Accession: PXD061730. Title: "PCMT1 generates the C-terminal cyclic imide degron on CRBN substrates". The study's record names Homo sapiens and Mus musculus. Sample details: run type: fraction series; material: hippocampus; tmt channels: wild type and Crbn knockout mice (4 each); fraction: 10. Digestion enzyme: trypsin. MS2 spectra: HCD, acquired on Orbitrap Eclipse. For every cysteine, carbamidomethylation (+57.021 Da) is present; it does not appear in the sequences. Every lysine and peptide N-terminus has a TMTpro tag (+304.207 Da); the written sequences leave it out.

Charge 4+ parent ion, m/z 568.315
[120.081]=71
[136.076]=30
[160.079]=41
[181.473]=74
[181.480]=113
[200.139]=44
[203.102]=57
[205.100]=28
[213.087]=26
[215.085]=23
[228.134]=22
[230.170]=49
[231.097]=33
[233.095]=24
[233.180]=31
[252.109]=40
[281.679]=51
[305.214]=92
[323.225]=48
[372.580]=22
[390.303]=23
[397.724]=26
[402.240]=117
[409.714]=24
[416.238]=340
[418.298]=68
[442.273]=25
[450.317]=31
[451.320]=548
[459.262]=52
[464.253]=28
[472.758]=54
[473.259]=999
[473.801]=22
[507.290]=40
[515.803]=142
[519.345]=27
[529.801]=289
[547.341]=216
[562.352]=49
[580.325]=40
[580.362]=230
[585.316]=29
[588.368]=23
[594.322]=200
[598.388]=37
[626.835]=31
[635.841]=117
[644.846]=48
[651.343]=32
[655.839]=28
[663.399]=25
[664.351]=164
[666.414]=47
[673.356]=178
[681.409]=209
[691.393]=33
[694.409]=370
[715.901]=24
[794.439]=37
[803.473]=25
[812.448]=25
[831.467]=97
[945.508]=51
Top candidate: LEFHNIETGIMTEK (prob. 99%)
Cleavages seen: 13 of 13
Fragment annotation:
[120.081]=71 "immonium F"
[136.076]=30 "unassigned"
[160.079]=41 "unassigned"
[181.473]=74 "unassigned"
[181.480]=113 "unassigned"
[200.139]=44 "internal-NI-CO"
[203.102]=57 "internal-ET-CO"
[205.100]=28 "internal-MT-CO"
[213.087]=26 "internal-ET-H2O"
[215.085]=23 "internal-MT-H2O"
[228.134]=22 "internal-NI"
[230.170]=49 "unassigned"
[231.097]=33 "internal-ET"
[233.095]=24 "internal-MT"
[233.180]=31 "unassigned"
[252.109]=40 "internal-HN"
[281.679]=51 "y2-H2O 2+"
[305.214]=92 "cleaved tag"
[323.225]=48 "unassigned"
[372.580]=22 "unassigned"
[390.303]=23 "a1"
[397.724]=26 "y4-H2O 2+"
[402.240]=117 "unassigned"
[409.714]=24 "unassigned"
[416.238]=340 "b4 2+"
[418.298]=68 "b1"
[442.273]=25 "unassigned"
[450.317]=31 "unassigned"
[451.320]=548 "y1"
[459.262]=52 "unassigned"
[464.253]=28 "b5-H2O 2+"
[472.758]=54 "unassigned"
[473.259]=999 "b5 2+"
[473.801]=22 "unassigned"
[507.290]=40 "unassigned"
[515.803]=142 "unassigned"
[519.345]=27 "a2"
[529.801]=289 "b6 2+"
[547.341]=216 "b2"
[562.352]=49 "y2-H2O"
[580.325]=40 "unassigned"
[580.362]=230 "y2"
[585.316]=29 "b7-H2O 2+"
[588.368]=23 "unassigned"
[594.322]=200 "b7 2+"
[598.388]=37 "unassigned"
[626.835]=31 "unassigned"
[635.841]=117 "b8-H2O 2+"
[644.846]=48 "b8 2+"
[651.343]=32 "unassigned"
[655.839]=28 "unassigned"
[663.399]=25 "y3-H2O"
[664.351]=164 "b9-H2O 2+"
[666.414]=47 "a3"
[673.356]=178 "b9 2+"
[681.409]=209 "y3"
[691.393]=33 "unassigned"
[694.409]=370 "b3"
[715.901]=24 "unassigned"
[794.439]=37 "y4-H2O"
[803.473]=25 "a4"
[812.448]=25 "y4"
[831.467]=97 "b4"
[945.508]=51 "b5"